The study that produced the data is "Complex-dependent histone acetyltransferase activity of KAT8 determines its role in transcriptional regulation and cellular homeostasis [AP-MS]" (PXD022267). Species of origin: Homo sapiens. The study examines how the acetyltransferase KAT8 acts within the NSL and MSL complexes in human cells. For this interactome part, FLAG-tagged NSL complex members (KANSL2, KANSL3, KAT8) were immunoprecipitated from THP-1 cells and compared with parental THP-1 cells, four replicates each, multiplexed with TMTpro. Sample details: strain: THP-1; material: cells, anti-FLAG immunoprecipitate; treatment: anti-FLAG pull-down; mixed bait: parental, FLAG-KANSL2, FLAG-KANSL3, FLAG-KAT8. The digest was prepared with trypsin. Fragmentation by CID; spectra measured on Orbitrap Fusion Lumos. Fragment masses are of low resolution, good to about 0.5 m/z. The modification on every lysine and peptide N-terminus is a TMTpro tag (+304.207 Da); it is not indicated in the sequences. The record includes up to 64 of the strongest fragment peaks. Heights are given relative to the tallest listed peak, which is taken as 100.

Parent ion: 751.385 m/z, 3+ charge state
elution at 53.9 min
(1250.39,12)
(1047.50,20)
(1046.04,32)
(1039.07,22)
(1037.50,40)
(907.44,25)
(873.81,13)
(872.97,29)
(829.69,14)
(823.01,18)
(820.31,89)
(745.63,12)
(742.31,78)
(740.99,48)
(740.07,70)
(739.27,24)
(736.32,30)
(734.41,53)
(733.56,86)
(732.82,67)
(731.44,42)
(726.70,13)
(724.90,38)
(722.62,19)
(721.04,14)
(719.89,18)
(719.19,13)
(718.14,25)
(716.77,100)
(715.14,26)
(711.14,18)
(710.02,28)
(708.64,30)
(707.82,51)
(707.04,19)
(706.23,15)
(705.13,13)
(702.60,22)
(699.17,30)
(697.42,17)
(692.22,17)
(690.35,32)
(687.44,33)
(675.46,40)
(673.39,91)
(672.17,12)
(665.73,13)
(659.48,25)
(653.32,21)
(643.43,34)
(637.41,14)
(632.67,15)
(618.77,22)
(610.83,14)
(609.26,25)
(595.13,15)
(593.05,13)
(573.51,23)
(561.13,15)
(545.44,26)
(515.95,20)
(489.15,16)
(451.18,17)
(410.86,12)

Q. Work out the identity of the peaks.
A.
y1 451.18
y5 820.31
y5^2+ 410.86
y6 907.44
y12^2+ 823.01
b7^2+ 545.44
b8^2+ 609.26
b9^2+ 673.39
b10^2+ 716.77
b12^2+ 829.69
b13^2+ 872.97
prec-18^3+ 745.63

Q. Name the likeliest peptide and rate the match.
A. {"SESTNHEQQSPQSGK": "99%"}

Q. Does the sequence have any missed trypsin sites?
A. No.

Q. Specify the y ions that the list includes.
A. y1, y5, y6 and y12.

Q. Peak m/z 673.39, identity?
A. What appears at m/z 673.39 is b9^2+, namely the first 9 residues (SESTNHEQQ), charge 2+.